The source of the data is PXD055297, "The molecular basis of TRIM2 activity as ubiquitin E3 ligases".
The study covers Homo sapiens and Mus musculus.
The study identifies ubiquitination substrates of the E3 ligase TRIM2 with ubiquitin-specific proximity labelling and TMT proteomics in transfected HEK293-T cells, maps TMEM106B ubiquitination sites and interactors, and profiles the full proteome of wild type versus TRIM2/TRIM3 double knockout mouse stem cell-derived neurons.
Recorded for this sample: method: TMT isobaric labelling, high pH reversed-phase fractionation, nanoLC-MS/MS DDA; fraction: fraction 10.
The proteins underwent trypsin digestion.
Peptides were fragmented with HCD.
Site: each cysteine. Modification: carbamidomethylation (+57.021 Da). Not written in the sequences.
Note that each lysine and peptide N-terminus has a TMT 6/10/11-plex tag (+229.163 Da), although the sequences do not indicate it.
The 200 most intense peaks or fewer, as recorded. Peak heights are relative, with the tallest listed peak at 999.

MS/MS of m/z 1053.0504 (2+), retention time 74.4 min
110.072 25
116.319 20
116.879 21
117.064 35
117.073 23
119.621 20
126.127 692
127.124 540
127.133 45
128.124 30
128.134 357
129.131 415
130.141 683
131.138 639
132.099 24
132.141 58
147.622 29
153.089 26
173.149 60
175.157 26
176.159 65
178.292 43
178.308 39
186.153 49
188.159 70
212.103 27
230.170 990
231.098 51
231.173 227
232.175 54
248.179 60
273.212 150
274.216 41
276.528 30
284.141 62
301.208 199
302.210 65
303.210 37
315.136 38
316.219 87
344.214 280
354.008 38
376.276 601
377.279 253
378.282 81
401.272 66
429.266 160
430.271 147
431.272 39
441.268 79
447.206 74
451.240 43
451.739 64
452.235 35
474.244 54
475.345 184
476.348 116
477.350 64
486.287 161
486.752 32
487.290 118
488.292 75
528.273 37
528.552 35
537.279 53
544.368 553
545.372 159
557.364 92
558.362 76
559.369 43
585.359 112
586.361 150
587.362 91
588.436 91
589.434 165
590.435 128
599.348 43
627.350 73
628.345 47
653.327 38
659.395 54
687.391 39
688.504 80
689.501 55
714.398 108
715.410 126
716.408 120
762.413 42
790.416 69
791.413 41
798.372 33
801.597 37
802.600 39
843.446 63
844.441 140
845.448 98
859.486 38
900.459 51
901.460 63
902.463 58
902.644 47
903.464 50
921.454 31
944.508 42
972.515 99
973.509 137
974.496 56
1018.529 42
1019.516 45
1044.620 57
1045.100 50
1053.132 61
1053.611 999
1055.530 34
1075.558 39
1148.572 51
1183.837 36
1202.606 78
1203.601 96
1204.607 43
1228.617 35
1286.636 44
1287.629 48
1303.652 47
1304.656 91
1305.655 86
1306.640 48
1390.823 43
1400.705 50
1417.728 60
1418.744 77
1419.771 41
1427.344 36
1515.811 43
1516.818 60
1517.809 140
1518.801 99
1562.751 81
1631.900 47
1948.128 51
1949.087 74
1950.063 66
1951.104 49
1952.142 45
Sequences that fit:
1. NPWYIDEVAEDPAK, 99%
Modified residues: only the fixed ones
Bonds covered: 10 of 13
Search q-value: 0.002
Fragment ions:
376.28: y1
544.37: y3
659.40: y4
859.49: y6
1202.61: y9
344.21: b1
441.27: b2
627.35: b3
790.42: b4
1018.53: b6
1228.62: b8-H2O
316.22: a1
599.35: a3
762.41: a4
447.21: internal PWY
230.17: intact tag
126.13: reporter ion
127.12: reporter ion
127.13: reporter ion
128.12: reporter ion
128.13: reporter ion
129.13: reporter ion
130.14: reporter ion
131.14: reporter ion
132.14: reporter ion iso1
231.17: intact tag iso1
232.18: intact tag iso2
377.28: y1 iso1
378.28: y1 iso2
545.37: y3 iso1
791.41: b4 iso1
1203.60: y9 iso1
1204.61: y9 iso2
Further peaks fit a co-eluting peptide: AQGVEEGATETLVLVK, charge 2, m/z 1051.61; its peaks: b2 429.27, y2 475.35, b3 486.29, b4 585.36, b5 714.40, b6 843.45